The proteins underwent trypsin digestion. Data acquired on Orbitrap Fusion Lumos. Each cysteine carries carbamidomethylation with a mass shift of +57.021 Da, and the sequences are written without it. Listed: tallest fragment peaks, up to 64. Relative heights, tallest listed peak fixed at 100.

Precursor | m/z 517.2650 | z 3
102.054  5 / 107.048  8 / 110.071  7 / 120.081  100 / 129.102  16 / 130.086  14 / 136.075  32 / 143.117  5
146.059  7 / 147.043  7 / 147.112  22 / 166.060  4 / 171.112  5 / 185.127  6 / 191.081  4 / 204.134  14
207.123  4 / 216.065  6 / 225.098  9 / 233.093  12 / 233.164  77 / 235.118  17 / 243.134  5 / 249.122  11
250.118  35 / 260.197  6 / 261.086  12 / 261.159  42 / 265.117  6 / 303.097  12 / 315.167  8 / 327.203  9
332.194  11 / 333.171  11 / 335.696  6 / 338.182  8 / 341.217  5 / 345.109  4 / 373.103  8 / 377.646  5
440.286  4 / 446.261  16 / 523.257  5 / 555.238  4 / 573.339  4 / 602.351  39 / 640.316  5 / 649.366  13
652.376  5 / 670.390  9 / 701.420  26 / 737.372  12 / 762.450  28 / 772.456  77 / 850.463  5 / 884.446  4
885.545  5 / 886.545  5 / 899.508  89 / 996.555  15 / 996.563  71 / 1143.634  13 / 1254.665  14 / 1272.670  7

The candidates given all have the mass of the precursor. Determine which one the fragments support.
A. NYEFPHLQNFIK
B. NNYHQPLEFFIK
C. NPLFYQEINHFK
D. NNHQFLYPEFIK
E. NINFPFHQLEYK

Candidate A: NYEFPHLQNFIK. In terms of matched b and y ions, the counts are 10 for A, 3 for B, 1 for C, 3 for D and 1 for E.

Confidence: 99%
Fragment matches:
147.11 y1
260.20 y2
204.13 y3(2+)
261.16 y4(2+)
649.37 y5
762.45 y6
899.51 y7
996.56 y8
1143.63 y9
1272.67 y10
129.10 y1-18
130.09 y1-17
1254.67 y10-18
261.09 b2-17
250.12 a2
207.12 PH-28 internal
235.12 PH internal
737.37 PHLQNF internal
102.05 Imm-E
110.07 Imm-H
120.08 Imm-F
136.08 Imm-Y